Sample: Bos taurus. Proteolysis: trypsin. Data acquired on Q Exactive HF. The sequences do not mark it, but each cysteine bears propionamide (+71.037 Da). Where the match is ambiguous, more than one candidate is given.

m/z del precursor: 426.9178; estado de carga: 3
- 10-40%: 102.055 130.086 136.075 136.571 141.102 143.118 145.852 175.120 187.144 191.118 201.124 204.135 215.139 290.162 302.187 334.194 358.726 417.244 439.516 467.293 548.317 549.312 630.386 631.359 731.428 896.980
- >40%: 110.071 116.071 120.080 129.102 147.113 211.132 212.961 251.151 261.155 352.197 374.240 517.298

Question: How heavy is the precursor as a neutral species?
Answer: 1277.732 Da = 3 × (m/z − 1.00728).

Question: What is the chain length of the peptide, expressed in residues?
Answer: A total of 12 residues.

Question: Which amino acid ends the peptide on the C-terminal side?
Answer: K (lysine).

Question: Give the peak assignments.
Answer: 147.113 y(1), 204.135 y(2), 261.155 y(3), 374.240 y(4), 517.298 y(5), 630.386 y(6), 731.428 y(7), 251.151 b(2), 352.197 b(3), 548.317 b(5), 129.102 y(1)-H2O, 130.086 y(1)-NH3, 631.359 b(6)-H2O, 187.144 internal-LT-CO, 201.124 internal-VT, 215.139 internal-LT, 110.071 imm(H)

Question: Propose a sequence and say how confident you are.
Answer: HLTPVTLE(me)LGGK, high, 90%

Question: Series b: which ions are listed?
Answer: b2, b3 and b5.

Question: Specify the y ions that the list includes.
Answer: y1, y2, y3, y4, y5, y6 and y7.

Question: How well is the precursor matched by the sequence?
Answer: Theoretical m/z = 426.9187, thus error = -2.2 ppm.